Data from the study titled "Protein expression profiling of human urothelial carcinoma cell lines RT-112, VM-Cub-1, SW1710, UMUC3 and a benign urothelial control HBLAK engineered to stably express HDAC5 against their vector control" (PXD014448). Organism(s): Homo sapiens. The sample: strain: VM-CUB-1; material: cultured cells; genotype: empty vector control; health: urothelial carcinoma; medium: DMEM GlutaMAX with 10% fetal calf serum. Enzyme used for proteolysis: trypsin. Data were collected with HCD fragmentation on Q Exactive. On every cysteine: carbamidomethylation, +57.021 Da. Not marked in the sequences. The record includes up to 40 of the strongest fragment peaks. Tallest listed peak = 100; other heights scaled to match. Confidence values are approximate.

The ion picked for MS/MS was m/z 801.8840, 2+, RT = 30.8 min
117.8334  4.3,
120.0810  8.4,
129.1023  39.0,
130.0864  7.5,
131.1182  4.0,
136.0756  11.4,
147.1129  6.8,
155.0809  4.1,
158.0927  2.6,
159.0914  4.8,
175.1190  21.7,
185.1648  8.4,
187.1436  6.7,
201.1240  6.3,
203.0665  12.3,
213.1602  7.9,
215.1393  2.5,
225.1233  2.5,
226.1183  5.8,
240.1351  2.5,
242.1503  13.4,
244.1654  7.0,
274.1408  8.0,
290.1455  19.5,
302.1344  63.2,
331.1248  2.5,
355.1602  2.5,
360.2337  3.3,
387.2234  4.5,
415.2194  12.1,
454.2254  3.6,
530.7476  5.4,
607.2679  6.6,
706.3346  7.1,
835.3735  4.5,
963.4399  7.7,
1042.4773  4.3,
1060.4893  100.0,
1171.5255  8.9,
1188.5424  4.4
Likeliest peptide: SDVLQPGAEVTTDDR
Estimated confidence: confident
Formula: C65H107N19O28
Backbone bonds with an ion: 10 of 14
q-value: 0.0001
Precursor neutral mass: 1601.753 Da
Stretches of unproven order: S1-D2, G7-A8, T11-D13
Annotated peaks:
| m/z | ion |
|---|---|
| 155.0809 | internal PG |
| 158.0927 | y1-NH3 |
| 175.1190 | y1 |
| 185.1648 | internal VL-CO |
| 201.1240 | internal VT |
| 203.0665 | b2 |
| 213.1602 | internal VL |
| 226.1183 | internal QP |
| 242.1503 | internal LQ |
| 274.1408 | a3 |
| 290.1455 | y2 |
| 302.1344 | b3 |
| 355.1602 | internal PGAE |
| 387.2234 | a4 |
| 415.2194 | b4 |
| 454.2254 | internal PGAEV |
| 530.7476 | y10++ |
| 607.2679 | y5 |
| 706.3346 | y6 |
| 835.3735 | y7 |
| 963.4399 | y9 |
| 1042.4773 | y10-H2O |
| 1060.4893 | y10 |
| 1171.5255 | y11-NH3 |
| 1188.5424 | y11 |